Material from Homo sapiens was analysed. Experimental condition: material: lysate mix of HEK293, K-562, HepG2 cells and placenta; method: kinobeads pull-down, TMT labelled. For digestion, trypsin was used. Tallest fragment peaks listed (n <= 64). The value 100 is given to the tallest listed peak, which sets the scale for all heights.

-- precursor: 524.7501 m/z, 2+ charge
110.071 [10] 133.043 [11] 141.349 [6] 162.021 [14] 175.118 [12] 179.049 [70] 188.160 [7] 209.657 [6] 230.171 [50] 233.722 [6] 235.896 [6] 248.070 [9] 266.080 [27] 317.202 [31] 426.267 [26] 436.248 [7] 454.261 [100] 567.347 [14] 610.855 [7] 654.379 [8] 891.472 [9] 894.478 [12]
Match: (+229.16)-SHLSESC(+57.02)
Reliability: 99%
Modified residues: a TMT 6/10/11-plex tag on the N-terminus and carbamidomethylation on C7; Calculated monoisotopic mass: 1047.4858 Da; Mass error: -0.1 ppm; Share of listed intensity explained: 81%; Cleavages seen: 6 of 6; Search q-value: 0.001; From protein: Protein-tyrosine kinase 2-beta (PTK2B, Q14289); Position in protein: 389-395; Neutral mass: 1047.486 Da; Specificity: one end was not made by the enzyme
Peak annotations: 110.071 -> Imm-H, 133.043 -> Imm-C(cam), 179.049 -> y1, 230.171 -> intact tag, 248.070 -> y2-H2O, 266.080 -> y2, 317.202 -> b1, 426.267 -> a2, 436.248 -> b2-H2O, 454.261 -> b2, 567.347 -> b3, 654.379 -> b4